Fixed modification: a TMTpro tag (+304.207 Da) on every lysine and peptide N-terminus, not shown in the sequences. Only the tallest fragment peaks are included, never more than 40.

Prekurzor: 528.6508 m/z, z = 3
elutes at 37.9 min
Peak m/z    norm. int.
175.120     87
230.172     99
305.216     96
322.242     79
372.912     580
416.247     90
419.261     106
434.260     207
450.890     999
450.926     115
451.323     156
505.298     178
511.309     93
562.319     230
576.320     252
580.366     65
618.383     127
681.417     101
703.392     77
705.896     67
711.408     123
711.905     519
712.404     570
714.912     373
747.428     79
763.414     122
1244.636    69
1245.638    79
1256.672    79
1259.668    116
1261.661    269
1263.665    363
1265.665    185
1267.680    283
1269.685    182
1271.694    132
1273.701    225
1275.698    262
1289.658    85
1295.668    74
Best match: EALERTEK
How sure: fairly confident
Competing matches: none in contention
Modified residues: only the fixed ones | Calculated monoisotopic mass: 1582.9176 Da | Error: +8.2 ppm | Share of listed intensity explained: 14% | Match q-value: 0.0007 | Stretches of unproven order: none
Peak assignments: 305.22 -> cleaved tag, 419.26 -> y4^2, 434.26 -> b1, 451.32 -> y1, 505.30 -> b2, 580.37 -> y2, 618.38 -> b3, 681.42 -> y3, 747.43 -> b4

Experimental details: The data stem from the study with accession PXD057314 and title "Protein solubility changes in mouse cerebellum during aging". Organism(s): Mus musculus. The peptides result from digestion with trypsin. Spectra were acquired by HCD fragmentation; the instrument was Orbitrap Exploris 480.